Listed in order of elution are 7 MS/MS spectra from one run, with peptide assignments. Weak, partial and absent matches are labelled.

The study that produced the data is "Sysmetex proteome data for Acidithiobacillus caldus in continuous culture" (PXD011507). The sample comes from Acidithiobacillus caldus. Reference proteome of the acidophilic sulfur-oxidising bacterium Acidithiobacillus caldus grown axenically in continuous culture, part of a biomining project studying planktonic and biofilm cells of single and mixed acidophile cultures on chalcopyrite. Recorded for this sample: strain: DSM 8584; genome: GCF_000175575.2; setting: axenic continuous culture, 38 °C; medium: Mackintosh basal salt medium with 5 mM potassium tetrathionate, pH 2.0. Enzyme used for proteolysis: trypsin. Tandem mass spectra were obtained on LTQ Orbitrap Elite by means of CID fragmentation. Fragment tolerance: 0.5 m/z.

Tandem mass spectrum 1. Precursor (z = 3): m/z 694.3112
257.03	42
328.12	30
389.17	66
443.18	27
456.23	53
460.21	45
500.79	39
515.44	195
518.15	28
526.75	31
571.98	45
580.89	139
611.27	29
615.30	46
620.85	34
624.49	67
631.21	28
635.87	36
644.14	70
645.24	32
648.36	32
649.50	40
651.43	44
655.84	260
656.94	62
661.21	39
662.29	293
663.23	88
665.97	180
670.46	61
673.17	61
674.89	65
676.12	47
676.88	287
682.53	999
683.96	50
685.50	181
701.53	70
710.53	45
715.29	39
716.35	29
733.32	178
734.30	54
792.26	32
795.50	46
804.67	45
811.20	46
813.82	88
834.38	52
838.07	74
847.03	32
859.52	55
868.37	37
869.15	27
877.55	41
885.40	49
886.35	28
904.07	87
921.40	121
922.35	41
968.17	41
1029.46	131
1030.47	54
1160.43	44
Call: ANAAQSTADQAMSTAN[Deamidated]SANQK [high]
PTMs: deamidation on N16
Taxon: Acidithiobacillus caldus
Neutral mass: 2079.912 Da
Labelled peaks: {"662.29": "y6", "515.44": "b11^2+", "665.97": "b14-H2O^2+", "733.32": "y7", "580.89": "b12^2+", "1029.46": "b11", "921.40": "y9", "663.23": "y6 isotope", "813.82": "y16^2+", "904.07": "b19^2+ or y18-H2O^2+", "389.17": "y3", "734.30": "y7 isotope", "1030.47": "b11 isotope", "456.23": "b5", "834.38": "y8", "683.96": "y13^2+", "460.21": "y4", "1160.43": "b12", "257.03": "b3", "877.55": "y17^2+", "922.35": "y9 isotope", "526.75": "y10^2+", "328.12": "b4", "443.18": "y4-NH3"}

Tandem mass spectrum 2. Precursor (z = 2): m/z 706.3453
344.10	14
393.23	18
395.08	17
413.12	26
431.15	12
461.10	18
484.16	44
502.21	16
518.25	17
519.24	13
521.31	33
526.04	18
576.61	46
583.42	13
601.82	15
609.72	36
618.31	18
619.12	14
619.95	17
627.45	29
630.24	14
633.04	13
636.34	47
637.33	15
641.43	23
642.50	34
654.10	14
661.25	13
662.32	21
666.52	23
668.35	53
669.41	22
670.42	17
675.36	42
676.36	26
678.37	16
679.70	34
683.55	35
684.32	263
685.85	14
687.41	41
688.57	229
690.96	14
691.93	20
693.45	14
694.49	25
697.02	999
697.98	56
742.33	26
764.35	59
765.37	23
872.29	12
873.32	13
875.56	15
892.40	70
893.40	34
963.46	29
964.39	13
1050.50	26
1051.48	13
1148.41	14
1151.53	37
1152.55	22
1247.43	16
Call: QMTSAQQDQFVK picked at isotope +1 [very high]
PTMs: none
Neutral mass: 1410.676 Da (M+1 peak)
Labelled peaks: {"697.02": "precursor-H2O^2+", "892.40": "y7", "764.35": "y6", "636.34": "y5", "1151.53": "y10", "893.40": "y7 isotope", "521.31": "y4", "963.46": "y8", "1050.50": "y9", "765.37": "y6 isotope", "1152.55": "y10 isotope", "637.33": "y5 isotope", "1051.48": "y9 isotope", "964.39": "y8 isotope"}

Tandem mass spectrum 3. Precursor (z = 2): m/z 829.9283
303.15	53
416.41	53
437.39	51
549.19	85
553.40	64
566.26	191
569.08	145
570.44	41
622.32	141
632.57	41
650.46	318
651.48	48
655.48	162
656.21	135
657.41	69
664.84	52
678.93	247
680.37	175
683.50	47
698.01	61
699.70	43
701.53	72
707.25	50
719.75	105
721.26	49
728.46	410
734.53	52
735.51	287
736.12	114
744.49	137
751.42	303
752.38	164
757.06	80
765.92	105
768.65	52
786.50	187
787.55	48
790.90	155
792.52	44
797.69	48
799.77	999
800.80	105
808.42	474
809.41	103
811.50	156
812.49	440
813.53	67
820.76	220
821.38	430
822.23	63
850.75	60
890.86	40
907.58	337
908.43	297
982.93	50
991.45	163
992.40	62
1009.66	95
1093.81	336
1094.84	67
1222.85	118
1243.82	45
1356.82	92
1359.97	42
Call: [Carbamyl]-QQHEWGVTPHLVGK [moderate]
Neutral mass: 1657.842 Da
Labelled peaks: {"821.38": "precursor-H2O^2+", "728.46": "b12^2+", "907.58": "y9", "1093.81": "y10", "650.46": "y6", "751.42": "y7", "735.51": "y13-H2O^2+ or b5-NH3", "678.93": "b11^2+", "566.26": "b4", "680.37": "y12^2+", "752.38": "b5", "991.45": "b8-H2O", "622.32": "b10^2+", "744.49": "y13^2+", "1222.85": "y11", "809.41": "b6", "1356.82": "b11", "549.19": "b4-NH3", "757.06": "b13^2+", "1094.84": "y10 isotope", "553.40": "y5", "303.15": "y3", "416.41": "y4", "651.48": "y6 isotope", "632.57": "y6-H2O"}

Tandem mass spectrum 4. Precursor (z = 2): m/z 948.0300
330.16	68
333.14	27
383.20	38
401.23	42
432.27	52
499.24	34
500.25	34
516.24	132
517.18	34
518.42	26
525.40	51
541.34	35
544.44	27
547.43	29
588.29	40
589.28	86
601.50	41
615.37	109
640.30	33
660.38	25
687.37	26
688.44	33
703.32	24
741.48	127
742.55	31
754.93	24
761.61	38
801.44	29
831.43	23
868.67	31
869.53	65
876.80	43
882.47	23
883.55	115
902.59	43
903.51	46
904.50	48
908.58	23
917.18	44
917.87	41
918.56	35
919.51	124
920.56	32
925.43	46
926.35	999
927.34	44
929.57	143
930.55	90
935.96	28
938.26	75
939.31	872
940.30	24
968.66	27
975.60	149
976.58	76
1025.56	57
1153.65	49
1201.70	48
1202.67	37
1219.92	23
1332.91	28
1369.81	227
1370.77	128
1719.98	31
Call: unassigned
Neutral mass: 1894.045 Da

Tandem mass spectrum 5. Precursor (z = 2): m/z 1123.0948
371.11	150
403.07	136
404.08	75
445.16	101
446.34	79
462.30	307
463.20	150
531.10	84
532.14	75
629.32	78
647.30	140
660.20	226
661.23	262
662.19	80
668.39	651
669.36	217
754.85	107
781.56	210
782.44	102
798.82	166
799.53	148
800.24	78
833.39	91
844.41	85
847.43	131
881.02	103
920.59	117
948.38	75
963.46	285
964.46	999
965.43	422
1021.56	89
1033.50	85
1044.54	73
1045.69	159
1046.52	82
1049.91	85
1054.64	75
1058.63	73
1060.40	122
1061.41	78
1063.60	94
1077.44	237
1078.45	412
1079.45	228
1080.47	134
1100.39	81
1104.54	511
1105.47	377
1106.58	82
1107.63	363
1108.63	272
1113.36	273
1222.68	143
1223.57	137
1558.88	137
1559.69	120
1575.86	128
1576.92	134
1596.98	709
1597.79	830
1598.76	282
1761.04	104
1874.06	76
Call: QLELYPYN[Deamidated]DPTQLPVTPVR picked at isotope +1 [moderate]; or QLELYPYNDPTQ[Deamidated]LPVTPVR picked at isotope +1 [very low]
Taxon: Acidithiobacillus caldus
Neutral mass: 2244.175 Da (M+1 peak)
Labelled peaks under the best match: {"1597.79": "y14", "668.39": "y6", "1107.63": "y10", "1598.76": "y14 isotope", "1113.36": "precursor-H2O^2+", "1108.63": "y10 isotope", "781.56": "y7", "371.11": "b3 or y3", "799.53": "y14^2+", "1222.68": "y11", "647.30": "b5", "1223.57": "y11 isotope", "881.02": "y15^2+", "782.44": "y7 isotope", "629.32": "b5-H2O", "1058.63": "y18^2+"}

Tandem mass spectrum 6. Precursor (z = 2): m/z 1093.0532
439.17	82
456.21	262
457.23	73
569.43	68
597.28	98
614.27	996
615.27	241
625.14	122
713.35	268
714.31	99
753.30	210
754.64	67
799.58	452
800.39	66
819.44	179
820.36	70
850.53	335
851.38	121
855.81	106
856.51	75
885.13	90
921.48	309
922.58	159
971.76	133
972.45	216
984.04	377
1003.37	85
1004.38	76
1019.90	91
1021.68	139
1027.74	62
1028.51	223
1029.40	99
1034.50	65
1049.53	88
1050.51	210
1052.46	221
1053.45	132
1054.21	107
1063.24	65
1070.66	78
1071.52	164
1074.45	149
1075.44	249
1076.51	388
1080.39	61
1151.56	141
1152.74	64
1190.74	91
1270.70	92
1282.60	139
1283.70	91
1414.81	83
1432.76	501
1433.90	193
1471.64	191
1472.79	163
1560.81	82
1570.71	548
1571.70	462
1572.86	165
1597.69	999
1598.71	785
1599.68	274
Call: LQTMLPSMMVMAHVPVNER picked at isotope +1 [very high]
PTMs: none
Taxon: Acidithiobacillus caldus
Neutral mass: 2184.092 Da (M+1 peak)
Labelled peaks: {"1597.69": "y14", "614.27": "y5", "1598.71": "y14 isotope", "1570.71": "b14", "1571.70": "b14 isotope", "799.58": "y14^2+", "850.53": "y7", "921.48": "y8", "713.35": "y6", "456.21": "b4-H2O", "615.27": "y5 isotope", "1052.46": "y9", "972.45": "y17^2+", "753.30": "b7-H2O", "1471.64": "b13", "1472.79": "b13 isotope", "922.58": "y8 isotope", "1151.56": "y10", "1282.60": "y11", "1053.45": "y9 isotope", "851.38": "y7 isotope", "855.81": "y15^2+", "714.31": "y6 isotope", "597.28": "y5-NH3", "1283.70": "y11 isotope", "569.43": "b5-H2O", "1034.50": "y9-H2O", "1152.74": "y10 isotope"}

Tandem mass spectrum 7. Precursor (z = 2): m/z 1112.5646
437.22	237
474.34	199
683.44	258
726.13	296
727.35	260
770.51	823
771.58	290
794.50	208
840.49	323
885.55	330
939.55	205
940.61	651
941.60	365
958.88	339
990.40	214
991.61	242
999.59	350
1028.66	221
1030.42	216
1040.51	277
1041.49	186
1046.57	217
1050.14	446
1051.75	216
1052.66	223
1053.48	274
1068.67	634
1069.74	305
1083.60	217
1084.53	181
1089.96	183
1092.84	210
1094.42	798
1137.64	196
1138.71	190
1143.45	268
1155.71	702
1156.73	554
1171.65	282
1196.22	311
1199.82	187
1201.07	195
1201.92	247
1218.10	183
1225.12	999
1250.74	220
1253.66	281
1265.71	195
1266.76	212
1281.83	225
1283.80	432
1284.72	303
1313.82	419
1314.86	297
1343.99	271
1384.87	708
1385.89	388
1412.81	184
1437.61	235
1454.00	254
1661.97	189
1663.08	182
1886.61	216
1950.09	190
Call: LIGYDN[Deamidated]YTQSQGLSFVVYR [high]
PTMs: deamidation on N6
Taxon: Acidithiobacillus caldus
Neutral mass: 2223.115 Da
Labelled peaks: {"770.51": "y6", "1384.87": "y12", "1155.71": "y10", "940.61": "y8", "1068.67": "y9", "1283.80": "y11", "1385.89": "y12 isotope", "999.59": "y17^2+", "840.49": "b7", "1069.74": "y9 isotope", "771.58": "y6 isotope", "683.44": "y5", "437.22": "y3", "1052.66": "b9-NH3", "1266.76": "y11-NH3 or b11-H2O", "1137.64": "y10-H2O", "1265.71": "y11-H2O"}